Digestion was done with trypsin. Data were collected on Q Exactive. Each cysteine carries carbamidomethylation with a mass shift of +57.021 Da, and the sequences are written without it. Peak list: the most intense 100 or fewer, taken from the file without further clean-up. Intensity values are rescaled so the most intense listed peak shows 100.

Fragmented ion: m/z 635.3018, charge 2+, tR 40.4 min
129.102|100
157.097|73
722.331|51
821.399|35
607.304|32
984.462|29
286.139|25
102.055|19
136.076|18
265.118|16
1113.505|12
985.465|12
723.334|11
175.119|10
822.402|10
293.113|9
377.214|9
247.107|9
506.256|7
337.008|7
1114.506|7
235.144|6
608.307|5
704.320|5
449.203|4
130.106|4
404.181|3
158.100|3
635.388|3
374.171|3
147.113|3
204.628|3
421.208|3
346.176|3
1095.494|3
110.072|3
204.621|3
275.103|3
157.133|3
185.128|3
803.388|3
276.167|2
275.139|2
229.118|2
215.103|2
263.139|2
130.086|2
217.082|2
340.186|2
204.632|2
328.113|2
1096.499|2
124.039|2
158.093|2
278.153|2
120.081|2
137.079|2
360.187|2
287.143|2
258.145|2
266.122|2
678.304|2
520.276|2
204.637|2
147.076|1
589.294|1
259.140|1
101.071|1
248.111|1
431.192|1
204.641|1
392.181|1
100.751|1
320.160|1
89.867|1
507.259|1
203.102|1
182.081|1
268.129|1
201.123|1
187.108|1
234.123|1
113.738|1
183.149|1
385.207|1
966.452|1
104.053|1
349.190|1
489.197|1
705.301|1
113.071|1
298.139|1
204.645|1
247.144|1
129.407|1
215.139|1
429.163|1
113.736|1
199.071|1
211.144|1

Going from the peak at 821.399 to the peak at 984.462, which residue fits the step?
Observed 163.063, residue mass 163.063, matched to tyrosine (Y).

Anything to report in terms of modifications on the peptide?
Nope.

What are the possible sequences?
#1 GVEYVDTETTR - 99%

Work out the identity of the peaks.
102.06: E immonium; 129.10: a2; 130.11: a2 isotope; 136.08: Y immonium; 137.08: Y immonium isotope; 157.10: b2; 158.09: y1-NH3; 158.10: b2 isotope; 175.12: y1; 187.11: VD-CO internal; 199.07: DT-H2O internal; 201.12: VE-CO internal; 203.10: TT internal; 215.10: VD internal; 217.08: DT internal; 229.12: VE internal; 235.14: YV-CO internal; 258.15: a3; 259.14: y2-NH3; 263.14: YV internal; 265.12: EY-CO internal; 266.12: EY-CO internal isotope; 268.13: b3-H2O; 275.10: EY-H2O internal; 276.17: y2; 286.14: b3; 287.14: b3 isotope; 293.11: EY internal; 360.19: y3-NH3; 374.17: VEY-H2O internal; 377.21: y3; 392.18: VEY internal; 421.21: a4; 431.19: b4-H2O; 449.20: b4; 506.26: y4; 507.26: y4 isotope; 589.29: y5-H2O; 607.30: y5; 608.31: y5 isotope; 704.32: y6-H2O; 705.30: y6-NH3; 722.33: y6; 723.33: y6 isotope; 803.39: y7-H2O; 821.40: y7; 822.40: y7 isotope; 966.45: y8-H2O; 984.46: y8; 985.47: y8 isotope; 1113.51: y9; 1114.51: y9 isotope

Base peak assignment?
m/z 129.102 is labelled a2, which refers to the first 2 residues (GV), charge 1+, minus CO.

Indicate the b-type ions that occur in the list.
b2, b3 and b4.